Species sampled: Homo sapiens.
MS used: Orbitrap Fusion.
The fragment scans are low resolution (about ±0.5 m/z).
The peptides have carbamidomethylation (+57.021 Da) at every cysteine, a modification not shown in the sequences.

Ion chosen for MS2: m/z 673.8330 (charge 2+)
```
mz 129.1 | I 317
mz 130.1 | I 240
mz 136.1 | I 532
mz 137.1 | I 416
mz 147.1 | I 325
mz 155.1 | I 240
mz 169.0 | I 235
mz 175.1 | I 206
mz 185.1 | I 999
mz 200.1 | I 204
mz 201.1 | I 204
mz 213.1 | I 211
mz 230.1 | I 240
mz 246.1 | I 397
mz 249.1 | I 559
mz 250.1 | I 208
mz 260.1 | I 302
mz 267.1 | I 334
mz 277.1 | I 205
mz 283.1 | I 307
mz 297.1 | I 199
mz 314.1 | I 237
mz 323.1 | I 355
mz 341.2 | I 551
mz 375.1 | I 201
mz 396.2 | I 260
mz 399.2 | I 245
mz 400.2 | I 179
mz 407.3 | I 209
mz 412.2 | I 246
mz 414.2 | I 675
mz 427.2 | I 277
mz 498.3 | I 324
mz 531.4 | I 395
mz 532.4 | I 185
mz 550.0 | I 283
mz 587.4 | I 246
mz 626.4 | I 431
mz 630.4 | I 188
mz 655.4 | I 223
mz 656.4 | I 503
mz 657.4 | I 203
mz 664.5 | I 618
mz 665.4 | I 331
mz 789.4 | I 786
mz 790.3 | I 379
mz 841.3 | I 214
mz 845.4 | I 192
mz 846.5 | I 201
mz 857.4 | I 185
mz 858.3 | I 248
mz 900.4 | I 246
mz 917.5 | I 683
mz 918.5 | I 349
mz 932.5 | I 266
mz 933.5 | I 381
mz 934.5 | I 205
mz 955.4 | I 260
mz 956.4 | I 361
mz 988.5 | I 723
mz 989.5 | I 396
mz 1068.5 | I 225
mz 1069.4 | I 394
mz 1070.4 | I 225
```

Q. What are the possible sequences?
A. ETQAQYQALER[Label:13C(6)15N(4)]
Certainty: 99%

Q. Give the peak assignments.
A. 136.1 -> Imm-Y, 185.1 -> y1, 213.1 -> b2-H2O, 297.1 -> y2-NH3, 314.1 -> y2, 341.2 -> b3-H2O, 412.2 -> b4-H2O, 427.2 -> y3, 498.3 -> y4, 550.0 -> y9-H2O++, 626.4 -> y5, 664.5 -> parent-H2O++, 789.4 -> y6, 790.3 -> y6 isotope, 917.5 -> y7, 918.5 -> y7 isotope, 988.5 -> y8, 989.5 -> y8 isotope